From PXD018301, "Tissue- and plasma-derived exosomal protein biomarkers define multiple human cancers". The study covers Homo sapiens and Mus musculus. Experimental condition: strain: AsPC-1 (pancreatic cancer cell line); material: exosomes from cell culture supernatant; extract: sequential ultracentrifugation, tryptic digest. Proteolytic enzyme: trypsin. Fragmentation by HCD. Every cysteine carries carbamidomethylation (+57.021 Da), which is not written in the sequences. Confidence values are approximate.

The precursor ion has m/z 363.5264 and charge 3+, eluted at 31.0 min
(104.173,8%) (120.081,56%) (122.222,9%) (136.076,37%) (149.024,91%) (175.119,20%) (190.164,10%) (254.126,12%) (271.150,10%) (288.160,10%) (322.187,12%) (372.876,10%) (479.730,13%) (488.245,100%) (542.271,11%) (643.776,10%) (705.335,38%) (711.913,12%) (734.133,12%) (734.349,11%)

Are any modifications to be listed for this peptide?
None.

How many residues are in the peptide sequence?
Residues: 8.

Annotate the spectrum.
488.25 [y(7)^2+]; 120.08 [F immonium]; 705.34 [y(5)]; 136.08 [Y immonium]; 175.12 [y(1)]; 479.73 [y(7)-17^2+]; 322.19 [y(2)]; 542.27 [y(4)]; 271.15 [internal NR]

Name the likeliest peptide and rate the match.
  INRYGYFR - confident, 99%